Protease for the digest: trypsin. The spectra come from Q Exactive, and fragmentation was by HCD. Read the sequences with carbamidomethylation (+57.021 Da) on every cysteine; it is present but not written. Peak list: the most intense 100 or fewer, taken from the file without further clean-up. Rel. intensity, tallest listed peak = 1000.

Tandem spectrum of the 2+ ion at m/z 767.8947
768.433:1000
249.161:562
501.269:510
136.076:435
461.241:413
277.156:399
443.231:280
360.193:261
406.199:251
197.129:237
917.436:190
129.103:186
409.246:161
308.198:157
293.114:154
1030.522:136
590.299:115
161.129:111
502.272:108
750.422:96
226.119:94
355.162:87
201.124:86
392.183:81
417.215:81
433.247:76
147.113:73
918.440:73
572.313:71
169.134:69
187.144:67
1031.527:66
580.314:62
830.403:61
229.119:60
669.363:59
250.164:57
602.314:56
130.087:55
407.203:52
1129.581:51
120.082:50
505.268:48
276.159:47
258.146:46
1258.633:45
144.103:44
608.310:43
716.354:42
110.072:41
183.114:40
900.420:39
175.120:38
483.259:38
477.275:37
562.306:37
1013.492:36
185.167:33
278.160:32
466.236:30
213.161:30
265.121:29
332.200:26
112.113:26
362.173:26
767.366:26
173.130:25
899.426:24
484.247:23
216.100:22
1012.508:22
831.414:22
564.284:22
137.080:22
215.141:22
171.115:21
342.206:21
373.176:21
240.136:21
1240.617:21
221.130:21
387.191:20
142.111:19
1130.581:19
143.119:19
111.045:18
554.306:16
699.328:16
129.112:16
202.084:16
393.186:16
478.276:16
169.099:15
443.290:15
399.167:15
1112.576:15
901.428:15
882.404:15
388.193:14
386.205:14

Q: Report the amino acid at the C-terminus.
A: The residue is lysine (K).

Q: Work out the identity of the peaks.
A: y1-H2O (129.103) | y1-NH3 (130.087) | imm. Y (136.076) | imm. Y M+1 (137.080) | y1 (147.113) | internal LS-CO (173.130) | internal LS-H2O (183.114) | internal VL-CO (185.167) | internal LS (201.124) | internal SN (202.084) | internal VL (213.161) | internal NT (216.100) | internal PQ (226.119) | internal EV (229.119) | a2 (249.161) | a2 M+1 (250.164) | y2-H2O (258.146) | internal YE-CO (265.121) | y2 (276.159) | b2 (277.156) | b2 M+1 (278.160) | internal YE (293.114) | internal EVL (342.206) | internal PQE (355.162) | y3-H2O (386.205) | y3-NH3 (387.191) | internal YEV (392.183) | internal YEV M+1 (393.186) | b3 (406.199) | b3 M+1 (407.203) | a4 (477.275) | a4 M+1 (478.276) | y4-H2O (483.259) | y4-NH3 (484.247) | y4 (501.269) | y4 M+1 (502.272) | b4 (505.268) | y5 (602.314) | y6-NH3 (699.328) | y6 (716.354) | y7 (830.403) | y7 M+1 (831.414) | y8-H2O (899.426) | y8 (917.436) | y8 M+1 (918.440) | y9-H2O (1012.508) | y9-NH3 (1013.492) | y9 (1030.522) | y9 M+1 (1031.527) | y10 (1129.581) | y10 M+1 (1130.581) | y11-H2O (1240.617) | y11 (1258.633)

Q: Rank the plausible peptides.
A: LYEVLSNNTPQEK
Confidence: very high
Competing matches: none close

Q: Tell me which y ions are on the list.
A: y1, y2, y4, y5, y6, y7, y8, y9, y10 and y11.